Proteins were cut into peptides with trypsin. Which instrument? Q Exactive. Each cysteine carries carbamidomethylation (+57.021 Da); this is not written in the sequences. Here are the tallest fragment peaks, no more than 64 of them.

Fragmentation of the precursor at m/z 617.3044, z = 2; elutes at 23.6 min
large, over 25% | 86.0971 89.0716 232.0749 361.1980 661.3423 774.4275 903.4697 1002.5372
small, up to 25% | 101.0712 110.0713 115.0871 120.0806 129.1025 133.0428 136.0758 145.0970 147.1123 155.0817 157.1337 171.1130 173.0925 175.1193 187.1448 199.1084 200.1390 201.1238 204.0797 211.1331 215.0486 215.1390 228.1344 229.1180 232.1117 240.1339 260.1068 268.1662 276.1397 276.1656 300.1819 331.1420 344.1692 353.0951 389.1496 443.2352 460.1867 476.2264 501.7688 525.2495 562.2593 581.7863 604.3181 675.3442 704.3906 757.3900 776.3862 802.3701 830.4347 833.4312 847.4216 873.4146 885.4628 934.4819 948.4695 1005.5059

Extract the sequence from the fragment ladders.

The precursor at m/z 617.3044 with charge 2+ has a neutral mass of 1232.594 Da.

y series (read from the C-terminus; start 19.018, water plus a proton):
y1 175.1193: +156.1015 = R
y2 361.1980: +186.0787 = W
y3 476.2264: +115.0284 = D
y4 604.3181: +128.0917 = K
y5 661.3423: +57.0242 = G
y6 774.4275: +113.0852 = L/I
y7 903.4697: +129.0422 = E
y8 1002.5372: +99.0675 = V
MH+ - last y ion: 231.06 = a gap that fits A + C(+57.02) (order open)

Reading from the N-terminal end, the b series starts at a proton (1.007):
b2 232.0749: +231.0676 = a gap that fits A + C(+57.02) (order open)
b3 331.1420: +99.0671 = V
b4 460.1867: +129.0447 = E
b ion 873.4146: +413.2279 = a gap (residues unknown)
MH+ - H2O - last b ion: 342.18 = a gap that fits R + W (order open)

These singly charged ions give only part of the sequence: [231.0676]VELGKDWR. L stands for leucine or isoleucine, which have the same mass.

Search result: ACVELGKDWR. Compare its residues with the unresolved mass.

231.0676 = AC(cam) (calculated 231.068)
Calculated mass 1232.597 Da; observed 1232.594 Da.

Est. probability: 99%
Matched peaks:
y1 175.1193
y2 361.1980
y3 476.2264
y4 604.3181
y5 661.3423
y6 774.4275
y7 903.4697
y8 1002.5372
y8^2 501.7688
y9^2 581.7863
b2 232.0749
b3 331.1420
b4 460.1867
b8 873.4146
y2-17 344.1692
y7-18 885.4628
y7-18^2 443.2352
a2 204.0797
LG internal 171.1130
VE-28 internal 201.1238
VE internal 229.1180
CV-28 internal 232.1117
CV internal 260.1068
CVE internal 389.1496
immonium L/I 86.0971
immonium C(cam) 133.0428